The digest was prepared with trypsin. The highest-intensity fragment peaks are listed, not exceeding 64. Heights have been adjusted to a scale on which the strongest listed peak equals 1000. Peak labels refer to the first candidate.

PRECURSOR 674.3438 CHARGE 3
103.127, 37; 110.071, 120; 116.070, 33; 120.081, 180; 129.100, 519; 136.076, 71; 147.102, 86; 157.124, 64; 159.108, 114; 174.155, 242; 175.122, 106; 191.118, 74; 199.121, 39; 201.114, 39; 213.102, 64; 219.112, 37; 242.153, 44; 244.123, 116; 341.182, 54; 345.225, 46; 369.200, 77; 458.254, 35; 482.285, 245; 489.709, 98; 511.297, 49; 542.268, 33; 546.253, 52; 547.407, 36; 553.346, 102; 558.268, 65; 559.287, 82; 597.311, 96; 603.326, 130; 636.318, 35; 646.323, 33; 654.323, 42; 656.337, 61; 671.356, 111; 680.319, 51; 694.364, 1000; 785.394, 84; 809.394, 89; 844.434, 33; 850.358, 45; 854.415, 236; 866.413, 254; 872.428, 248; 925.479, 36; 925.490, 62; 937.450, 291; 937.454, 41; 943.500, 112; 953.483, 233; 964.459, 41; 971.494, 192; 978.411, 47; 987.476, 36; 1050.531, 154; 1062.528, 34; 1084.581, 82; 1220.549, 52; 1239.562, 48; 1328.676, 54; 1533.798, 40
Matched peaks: immonium H at 110.07 | immonium F at 120.08 | y1 at 175.12 | a2 at 191.12 | b2 at 219.11 | internal LAG at 242.15 | y3 at 369.20 | y4 at 482.29 | b5 at 558.27 | y5 at 597.31 | b6 at 671.36 | y6 at 694.36 | b7 at 785.39 | y7 at 809.39 | a8 at 844.43 | b8-H2O at 854.42 | y8 at 866.41 | b8 at 872.43 | y9 at 937.45 | a9 at 943.50 | b9-H2O at 953.48 | b9 at 971.49 | y10 at 1050.53 | b10 at 1084.58
Rank 1: AFTTHINSVLAGDPDIGHR - secure, 99%
Modified residues: none
Calculated monoisotopic mass: 2020.0126 Da
Precursor mass error: -1.5 ppm
Intensity explained: 59%
Observed mass: 2020.010 Da
Order taken from the database: A1-F2, T3-H5, G17-H18